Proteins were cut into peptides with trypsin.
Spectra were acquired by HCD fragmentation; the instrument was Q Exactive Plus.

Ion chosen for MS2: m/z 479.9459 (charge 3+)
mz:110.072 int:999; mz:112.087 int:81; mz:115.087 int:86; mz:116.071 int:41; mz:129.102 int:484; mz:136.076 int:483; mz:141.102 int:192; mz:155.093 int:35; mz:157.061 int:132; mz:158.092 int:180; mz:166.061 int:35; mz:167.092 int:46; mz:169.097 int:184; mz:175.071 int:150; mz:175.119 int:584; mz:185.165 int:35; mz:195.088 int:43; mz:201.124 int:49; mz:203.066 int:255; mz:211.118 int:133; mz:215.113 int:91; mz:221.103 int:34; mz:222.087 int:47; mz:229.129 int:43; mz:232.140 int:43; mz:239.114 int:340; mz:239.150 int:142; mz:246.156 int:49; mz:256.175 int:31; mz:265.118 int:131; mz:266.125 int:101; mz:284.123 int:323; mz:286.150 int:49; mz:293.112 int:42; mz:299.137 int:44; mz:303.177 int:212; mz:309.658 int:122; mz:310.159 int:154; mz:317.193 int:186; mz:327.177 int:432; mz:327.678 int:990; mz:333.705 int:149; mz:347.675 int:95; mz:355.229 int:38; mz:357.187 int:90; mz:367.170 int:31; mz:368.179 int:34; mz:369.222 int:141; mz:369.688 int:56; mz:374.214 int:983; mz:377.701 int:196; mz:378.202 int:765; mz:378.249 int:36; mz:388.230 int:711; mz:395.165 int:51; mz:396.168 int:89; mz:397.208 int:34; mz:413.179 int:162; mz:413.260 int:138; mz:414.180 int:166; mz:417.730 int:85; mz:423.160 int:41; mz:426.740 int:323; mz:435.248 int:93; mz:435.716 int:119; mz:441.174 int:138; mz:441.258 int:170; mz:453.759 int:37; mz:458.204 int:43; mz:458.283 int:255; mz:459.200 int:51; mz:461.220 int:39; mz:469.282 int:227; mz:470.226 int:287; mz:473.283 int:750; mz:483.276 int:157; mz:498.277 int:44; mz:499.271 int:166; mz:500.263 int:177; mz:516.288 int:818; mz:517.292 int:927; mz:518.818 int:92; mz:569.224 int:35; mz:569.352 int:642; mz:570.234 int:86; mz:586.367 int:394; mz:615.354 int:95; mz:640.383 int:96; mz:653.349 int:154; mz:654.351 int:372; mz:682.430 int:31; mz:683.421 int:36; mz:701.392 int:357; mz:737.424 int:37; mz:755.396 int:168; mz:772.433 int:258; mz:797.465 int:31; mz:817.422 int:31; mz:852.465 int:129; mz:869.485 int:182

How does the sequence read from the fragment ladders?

Charge 3+ and m/z 479.9459 put the neutral mass of the precursor at 1436.816 Da.

y series, read from the C-terminus, beginning at water plus a proton (19.018):
y1 175.119: +156.101 = R
y2 232.140: +57.021 = G
y3 303.177: +71.037 = A
y4 374.214: +71.037 = A
y5 473.283: +99.069 = V
y6 586.367: +113.084 = L/I
y7 701.392: +115.025 = D
y8 772.433: +71.041 = A
y9 869.485: +97.052 = P
Gap from the last y ion to MH+: 568.34 = a gap that this step does not resolve

b-ion ladder, read starting at the N-terminus, from a single proton (1.007):
b2 256.175: +255.168 = a gap consistent with R + V
b4 441.258: +185.083 = a gap consistent with A + N, or G + Q
b5 569.352: +128.094 = K
b ion 852.465: +283.113 = a gap consistent with P + W

Reading, N- to C-terminus: (255.168 Da)(185.083 Da)KPADLVAAGR (unresolved stretches are given as masses). L stands for leucine or isoleucine, which have the same mass.

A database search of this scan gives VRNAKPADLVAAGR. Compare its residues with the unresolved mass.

VR weighs 255.170, for the gap of 255.168.
NA weighs 185.080, for the gap of 185.083.
The peptide's calculated mass is 1436.821 Da.

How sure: 99%
Peak identities: y1 = 175.119; y2 = 232.140; y3 = 303.177; y4 = 374.214; y5 = 473.283; y6 = 586.367; y7 = 701.392; y8 = 772.433; y9 = 869.485; y9++ = 435.248; b2 = 256.175; b4 = 441.258; b5 = 569.352; b6++ = 333.705; b7++ = 369.222; b8 = 852.465; b8++ = 426.740; b9++ = 483.276; y1-NH3 = 158.092; y2-NH3 = 215.113; y3-NH3 = 286.150; y4-NH3 = 357.187; y8-NH3 = 755.396; y8-NH3++ = 378.202; b2-NH3 = 239.150; b8-H2O++ = 417.730; a4 = 413.260; int(PAD) = 284.123; int(PADL) = 397.208; R-NH3 immonium = 112.087